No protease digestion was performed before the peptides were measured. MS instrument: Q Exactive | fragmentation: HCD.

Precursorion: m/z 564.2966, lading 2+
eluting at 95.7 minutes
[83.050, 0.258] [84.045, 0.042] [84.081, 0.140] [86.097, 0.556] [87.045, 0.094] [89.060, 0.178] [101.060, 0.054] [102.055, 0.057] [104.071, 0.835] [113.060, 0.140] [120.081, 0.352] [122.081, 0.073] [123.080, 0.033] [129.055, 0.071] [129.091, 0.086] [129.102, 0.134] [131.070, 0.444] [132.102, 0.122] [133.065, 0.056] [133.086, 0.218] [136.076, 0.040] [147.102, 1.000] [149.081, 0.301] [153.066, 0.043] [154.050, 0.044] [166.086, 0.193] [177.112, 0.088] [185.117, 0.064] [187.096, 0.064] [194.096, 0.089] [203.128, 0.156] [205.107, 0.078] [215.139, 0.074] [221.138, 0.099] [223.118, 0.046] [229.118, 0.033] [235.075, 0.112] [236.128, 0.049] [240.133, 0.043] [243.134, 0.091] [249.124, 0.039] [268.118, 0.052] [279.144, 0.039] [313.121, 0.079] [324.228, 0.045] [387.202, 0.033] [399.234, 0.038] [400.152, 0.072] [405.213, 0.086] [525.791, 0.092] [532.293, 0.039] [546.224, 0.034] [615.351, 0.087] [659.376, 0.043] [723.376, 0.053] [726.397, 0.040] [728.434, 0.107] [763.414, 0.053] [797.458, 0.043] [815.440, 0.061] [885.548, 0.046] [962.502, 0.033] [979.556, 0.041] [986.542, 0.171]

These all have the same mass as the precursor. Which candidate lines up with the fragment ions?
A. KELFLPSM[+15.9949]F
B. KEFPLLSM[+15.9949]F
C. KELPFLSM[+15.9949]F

The peptide is KEFPLLSM[+15.9949]F (B). b and y ions matched in the spectrum: 5 for A, 8 for B and 6 for C.

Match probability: 99%
Peaks accounted for: imm(E-H2O) 84.045, imm(K-NH3) 84.081, imm(L/I) 86.097, imm(E) 102.055, imm(F) 120.081, y1 166.086, b2-H2O 240.133, y2-CH4SO 249.124, y2 313.121, int PLL 324.228, b3-H2O 387.202, b7-H2O^2+ 399.234, y3 400.152, b3 405.213, p-CH4SO^2+ 532.293, b5 615.351, y6-CH4SO 659.376, y6 723.376, b6 728.434, b7-H2O 797.458, b8 962.502